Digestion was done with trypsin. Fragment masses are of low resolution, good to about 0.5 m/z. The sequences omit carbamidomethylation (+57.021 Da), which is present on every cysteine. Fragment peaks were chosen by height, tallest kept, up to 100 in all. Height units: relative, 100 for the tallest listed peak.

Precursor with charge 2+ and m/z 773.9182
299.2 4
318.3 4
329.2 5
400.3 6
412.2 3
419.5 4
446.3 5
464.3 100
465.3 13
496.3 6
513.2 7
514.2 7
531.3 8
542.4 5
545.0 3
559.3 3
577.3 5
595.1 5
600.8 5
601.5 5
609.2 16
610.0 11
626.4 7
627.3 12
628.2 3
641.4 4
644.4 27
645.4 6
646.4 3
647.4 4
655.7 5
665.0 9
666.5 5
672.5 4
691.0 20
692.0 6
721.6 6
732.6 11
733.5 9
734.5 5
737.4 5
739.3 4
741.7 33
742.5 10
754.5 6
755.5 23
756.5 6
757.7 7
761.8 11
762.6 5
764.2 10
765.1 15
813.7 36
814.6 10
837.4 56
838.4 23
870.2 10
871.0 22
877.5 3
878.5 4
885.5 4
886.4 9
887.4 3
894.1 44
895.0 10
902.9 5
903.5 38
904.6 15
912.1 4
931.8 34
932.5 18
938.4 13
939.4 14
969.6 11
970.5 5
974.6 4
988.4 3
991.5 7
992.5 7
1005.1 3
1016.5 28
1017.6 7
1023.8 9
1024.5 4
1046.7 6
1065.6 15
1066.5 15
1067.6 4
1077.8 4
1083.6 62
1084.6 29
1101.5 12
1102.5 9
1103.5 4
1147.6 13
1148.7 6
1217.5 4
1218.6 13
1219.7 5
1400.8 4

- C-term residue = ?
  Lysine (K).

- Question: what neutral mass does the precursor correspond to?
  1545.822 Da, the result of (m/z minus 1.00728) times 2.

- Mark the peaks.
  y_4 = 464.3; y_5 = 577.3; y_8 = 903.5; y_9 = 1016.5; y_10 = 1147.6; y_11 = 1218.6; y_11++ = 610.0; b_3 = 329.2; b_4 = 400.3; b_5 = 531.3; b_6 = 644.4; b_9 = 970.5; b_10 = 1083.6; b_13 = 1400.8; y_4-H2O = 446.3; y_5-H2O = 559.3; y_8-H2O = 885.5; y_8-NH3 = 886.4; b_5-H2O = 513.2; b_5-NH3 = 514.2; b_6-H2O = 626.4; b_6-NH3 = 627.3; b_7-H2O = 754.5; b_10-H2O = 1065.6; precursor-H2O++ = 765.1; y_4 isotope = 465.3; b_6-NH3 isotope = 628.2; b_6 isotope = 645.4; y_8-NH3 isotope = 887.4; y_8 isotope = 904.6; y_9 isotope = 1017.6; b_10 isotope = 1084.6; y_10 isotope = 1148.7

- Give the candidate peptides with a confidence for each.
  TNLAMIQPTIPGYK - high

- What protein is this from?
  phosphoenolpyruvate carboxykinase (GTP) (A0A8W8KGE8), residues 302 to 315; the same sequence is also encoded elsewhere (other genes: 3).

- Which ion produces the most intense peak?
  That peak, m/z 464.3, is y_4: the last 4 residues (PGYK), charge 1+.